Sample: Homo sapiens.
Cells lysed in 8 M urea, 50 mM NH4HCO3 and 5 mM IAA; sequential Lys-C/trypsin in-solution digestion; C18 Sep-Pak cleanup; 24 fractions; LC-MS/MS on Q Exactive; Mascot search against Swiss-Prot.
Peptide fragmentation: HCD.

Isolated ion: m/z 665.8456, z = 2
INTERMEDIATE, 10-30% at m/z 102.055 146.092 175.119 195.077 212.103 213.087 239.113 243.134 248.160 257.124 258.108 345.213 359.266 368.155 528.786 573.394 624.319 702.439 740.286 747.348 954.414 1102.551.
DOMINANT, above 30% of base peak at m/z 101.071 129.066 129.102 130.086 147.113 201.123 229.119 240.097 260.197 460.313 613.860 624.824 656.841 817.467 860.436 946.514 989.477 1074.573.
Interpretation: QQQEDEITVLK (prob. 99%)
Chemical formula: C56H95N15O22
Theoretical neutral mass: 1329.6776 Da
Mass error: -0.7 ppm
Bond coverage: 9 of 10
From protein: Echinoderm microtubule-associated protein-like 4 (EML4, Q9HC35)
Residues: 32-42
Order taken from the database: none
Explained peaks: 101.071 is a1+, 102.055 is imm. E, 129.102 is y1-H2O+, 130.086 is y1-NH3+, 147.113 is y1+, 201.123 is TV internal, 239.113 is b2-H2O+, 240.097 is b2-NH3+, 243.134 is EI internal, 257.124 is b2+, 258.108 is QE internal, 260.197 is y2+, 359.266 is y3+, 368.155 is b3-NH3+, 460.313 is y4+, 528.786 is y9-H2O++, 573.394 is y5+, 656.841 is parent-H2O++, 702.439 is y6+, 740.286 is b6-H2O+, 817.467 is y7+, 946.514 is y8+, 954.414 is b8-H2O+, 1074.573 is y9+